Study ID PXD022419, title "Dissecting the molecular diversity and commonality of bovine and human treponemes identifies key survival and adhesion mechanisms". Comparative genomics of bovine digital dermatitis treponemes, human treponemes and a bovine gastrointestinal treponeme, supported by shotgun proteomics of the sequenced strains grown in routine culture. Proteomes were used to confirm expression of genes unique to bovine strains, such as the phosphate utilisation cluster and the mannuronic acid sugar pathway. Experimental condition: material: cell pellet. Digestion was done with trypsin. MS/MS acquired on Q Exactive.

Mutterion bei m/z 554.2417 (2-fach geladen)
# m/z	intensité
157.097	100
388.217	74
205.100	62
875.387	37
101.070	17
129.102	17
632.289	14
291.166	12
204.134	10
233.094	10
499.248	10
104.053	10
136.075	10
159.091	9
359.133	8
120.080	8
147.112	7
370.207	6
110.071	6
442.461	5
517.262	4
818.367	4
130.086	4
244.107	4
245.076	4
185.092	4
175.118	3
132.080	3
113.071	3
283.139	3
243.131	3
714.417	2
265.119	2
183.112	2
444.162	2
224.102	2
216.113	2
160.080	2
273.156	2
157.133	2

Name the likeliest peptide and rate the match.
TMGWDEPSGK
Confidence: very high, 99%
Could also be: -

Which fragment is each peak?
* 104.053 = Imm-M
* 129.102 = y1-H2O
* 130.086 = y1-NH3
* 147.112 = y1
* 157.097 = int PS-CO
* 159.091 = Imm-W
* 185.092 = int PS
* 204.134 = y2
* 205.100 = a2
* 216.113 = int GW-CO
* 233.094 = b2
* 244.107 = int GW
* 245.076 = int DE
* 273.156 = y3-H2O
* 291.166 = y3
* 359.133 = int GWD
* 370.207 = y4-H2O
* 388.217 = y4
* 499.248 = y5-H2O
* 517.262 = y5
* 632.289 = y6
* 818.367 = y7
* 875.387 = y8